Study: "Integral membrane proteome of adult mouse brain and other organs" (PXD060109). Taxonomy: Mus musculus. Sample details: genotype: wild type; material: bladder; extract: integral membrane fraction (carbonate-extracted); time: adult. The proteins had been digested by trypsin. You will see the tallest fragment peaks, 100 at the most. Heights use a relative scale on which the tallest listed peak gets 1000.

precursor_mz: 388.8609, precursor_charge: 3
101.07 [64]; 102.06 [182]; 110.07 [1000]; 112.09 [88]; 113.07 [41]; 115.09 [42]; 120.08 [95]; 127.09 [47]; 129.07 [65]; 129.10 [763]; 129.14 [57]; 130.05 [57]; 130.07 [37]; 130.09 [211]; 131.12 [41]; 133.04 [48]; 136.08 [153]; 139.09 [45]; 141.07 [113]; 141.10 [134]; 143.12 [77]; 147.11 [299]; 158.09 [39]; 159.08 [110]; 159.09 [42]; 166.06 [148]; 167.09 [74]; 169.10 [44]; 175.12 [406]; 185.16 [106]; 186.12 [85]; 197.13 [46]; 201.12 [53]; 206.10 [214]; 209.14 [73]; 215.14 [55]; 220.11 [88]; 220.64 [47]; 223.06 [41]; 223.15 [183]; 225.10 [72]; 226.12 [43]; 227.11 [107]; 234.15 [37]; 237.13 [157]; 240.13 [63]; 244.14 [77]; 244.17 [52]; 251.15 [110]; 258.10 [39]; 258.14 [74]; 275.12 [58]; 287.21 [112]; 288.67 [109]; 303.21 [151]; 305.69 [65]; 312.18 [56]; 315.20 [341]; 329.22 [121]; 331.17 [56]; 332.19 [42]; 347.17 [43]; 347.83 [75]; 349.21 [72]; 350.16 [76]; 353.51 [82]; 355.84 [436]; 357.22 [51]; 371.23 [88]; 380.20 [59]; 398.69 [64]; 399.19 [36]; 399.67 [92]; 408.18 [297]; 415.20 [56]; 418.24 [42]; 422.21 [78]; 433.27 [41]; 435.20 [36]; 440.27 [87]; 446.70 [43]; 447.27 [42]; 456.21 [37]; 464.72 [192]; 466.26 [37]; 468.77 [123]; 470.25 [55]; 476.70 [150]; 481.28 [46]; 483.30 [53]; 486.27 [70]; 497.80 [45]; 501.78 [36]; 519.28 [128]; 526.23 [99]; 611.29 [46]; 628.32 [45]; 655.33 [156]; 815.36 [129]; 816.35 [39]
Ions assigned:
101.07,Imm-Q
110.07,Imm-H
112.09,Imm-R-NH3
133.04,Imm-C(cam)
158.09,y1-NH3
175.12,y1
209.14,a2
227.11,y3-NH3^2
237.13,b2
355.84,y8^3
398.69,b7^2
399.67,y6-NH3^2
408.18,y6^2
456.21,y7-NH3^2
464.72,y7^2
470.25,y3
655.33,y5
815.36,y6
Interpretation: VHIC(+57.02)GQTH(+57.02)R (55%)
Measured neutral mass: 1163.561 Da